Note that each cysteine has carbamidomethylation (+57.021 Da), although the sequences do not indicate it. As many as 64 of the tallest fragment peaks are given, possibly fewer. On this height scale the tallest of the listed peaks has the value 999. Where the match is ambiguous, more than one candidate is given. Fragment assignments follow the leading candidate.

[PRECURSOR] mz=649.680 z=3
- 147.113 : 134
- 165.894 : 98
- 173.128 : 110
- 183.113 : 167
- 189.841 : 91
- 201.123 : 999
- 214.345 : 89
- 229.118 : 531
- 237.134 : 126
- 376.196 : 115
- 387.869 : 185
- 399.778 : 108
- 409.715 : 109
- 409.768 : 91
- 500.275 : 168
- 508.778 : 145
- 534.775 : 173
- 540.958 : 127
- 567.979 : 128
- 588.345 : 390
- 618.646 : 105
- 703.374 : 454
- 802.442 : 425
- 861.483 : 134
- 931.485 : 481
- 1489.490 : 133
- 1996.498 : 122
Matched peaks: [(201.12, "a2"), (229.12, "b2"), (931.49, "y8"), (703.37, "y6"), (802.44, "y7"), (588.35, "y5"), (534.78, "y9²⁺"), (508.78, "b9²⁺"), (861.48, "b8-H2O"), (237.13, "internal VH"), (376.20, "y3")]
Suggested sequence: EVVHTVTLHEVDVINSR
Match probability: 0.90
Mods: none; Elemental formula: C84H139N25O28; Explained intensity: 67%; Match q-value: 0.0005; Protein: RuvB-like helicase (TRIADDRAFT_36940, B3RKS2); Location: 238-254; Stretches of unproven order: E1-V2, V3-L8, V13-I14, N15-R17

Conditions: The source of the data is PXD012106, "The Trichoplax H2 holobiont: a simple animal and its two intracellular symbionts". The specimen is from Trichoplax sp. H2. Recorded for this sample: material: whole animals. The digest was prepared with trypsin. Instrument = Q Exactive; fragmentation = HCD.